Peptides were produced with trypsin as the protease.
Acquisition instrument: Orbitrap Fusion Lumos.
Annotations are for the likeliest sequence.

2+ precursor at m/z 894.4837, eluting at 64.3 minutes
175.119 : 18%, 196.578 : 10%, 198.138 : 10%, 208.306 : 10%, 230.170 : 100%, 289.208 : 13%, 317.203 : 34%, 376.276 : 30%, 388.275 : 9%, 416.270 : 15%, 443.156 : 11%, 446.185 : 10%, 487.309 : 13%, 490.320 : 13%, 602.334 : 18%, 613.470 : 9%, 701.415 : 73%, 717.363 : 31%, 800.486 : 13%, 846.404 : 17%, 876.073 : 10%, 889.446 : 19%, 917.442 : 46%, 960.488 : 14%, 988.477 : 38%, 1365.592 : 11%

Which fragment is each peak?
376.276 y1+, 490.320 y2+, 701.415 y4+, 800.486 y5+, 317.203 b1+, 416.270 b2+, 487.309 b3+, 602.334 b4+, 717.363 b5+, 846.404 b6+, 917.442 b7+, 988.477 b8+, 289.208 a1+, 388.275 a2+, 889.446 a7+, 960.488 a8+, 230.170 tag ion

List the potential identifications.
(+229.16)-SVADDEAAVPNNK(+229.16), 0.99

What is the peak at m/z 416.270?
m/z 416.270 is due to b2+, that is, the first 2 residues (SV), charge 1+.

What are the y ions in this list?
y1, y2, y4 and y5.